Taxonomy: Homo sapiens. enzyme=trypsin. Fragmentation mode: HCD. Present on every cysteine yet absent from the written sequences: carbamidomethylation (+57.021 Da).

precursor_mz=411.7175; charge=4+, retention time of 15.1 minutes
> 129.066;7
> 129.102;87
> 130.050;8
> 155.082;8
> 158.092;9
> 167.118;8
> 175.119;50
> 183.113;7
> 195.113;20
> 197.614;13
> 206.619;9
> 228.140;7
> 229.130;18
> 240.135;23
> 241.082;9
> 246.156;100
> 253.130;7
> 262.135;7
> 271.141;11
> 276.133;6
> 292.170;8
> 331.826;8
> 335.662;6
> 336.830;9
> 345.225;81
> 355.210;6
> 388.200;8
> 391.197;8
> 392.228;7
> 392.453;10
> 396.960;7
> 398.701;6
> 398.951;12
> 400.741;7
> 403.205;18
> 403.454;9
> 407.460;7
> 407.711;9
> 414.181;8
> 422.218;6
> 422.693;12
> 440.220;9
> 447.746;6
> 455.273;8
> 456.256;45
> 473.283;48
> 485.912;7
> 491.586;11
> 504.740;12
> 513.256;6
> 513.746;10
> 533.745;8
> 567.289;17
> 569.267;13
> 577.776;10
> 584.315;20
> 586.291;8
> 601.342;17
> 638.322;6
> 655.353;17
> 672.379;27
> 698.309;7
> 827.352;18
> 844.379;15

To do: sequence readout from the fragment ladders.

At charge 4+, a precursor m/z of 411.7175 gives a neutral mass of 1642.841 Da.

The y-ion series, read from the C-terminus, with a start of 19.018 (water plus a proton):
y1 175.119: +156.101 = R
y2 246.156: +71.037 = A
y3 345.225: +99.069 = V
y4 473.283: +128.058 = Q
y5 601.342: +128.059 = Q
y6 672.379: +71.037 = A
Intact peptide (MH+) less the final y ion: 971.47 = an unread stretch

Take a proton (1.007) as the start and read the b series from the N-terminus:
b ion 586.291: +585.284 = an unread stretch
b ion 844.379: +258.088 = perhaps E + E

Given the precursor mass, the b ion at 844.379 and the y ion at 672.379 break bonds that are 128.10 apart: K

These singly charged ions give only part of the sequence: [585.284][258.088]KAQQVAR.

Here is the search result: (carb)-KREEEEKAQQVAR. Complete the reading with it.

585.284 Da is (carb)-KREE, whose residues add up to 585.287.
258.088 Da is EE, whose residues add up to 258.085.
Calculated mass 1642.839 Da; observed 1642.841 Da.

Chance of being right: 99%
Annotated peaks:
- 158.09: y1-NH3
- 175.12: y1
- 229.13: b3++
- 246.16: y2
- 345.23: y3
- 391.20: b9+++
- 392.23: y7-NH3++
- 400.74: y7++
- 407.46: precursor-NH3++++
- 407.71: precursor-NH3++++ 13C
- 414.18: b6-NH3++
- 422.69: b6++
- 455.27: y4-H2O
- 456.26: y4-NH3
- 473.28: y4
- 491.59: y12+++
- 513.26: b8-H2O++
- 513.75: b8-NH3++
- 569.27: b4-NH3
- 577.78: b9-NH3++
- 584.32: y5-NH3
- 586.29: b4
- 601.34: y5
- 655.35: y6-NH3
- 672.38: y6
- 698.31: b5-NH3
- 827.35: b6-NH3
- 844.38: b6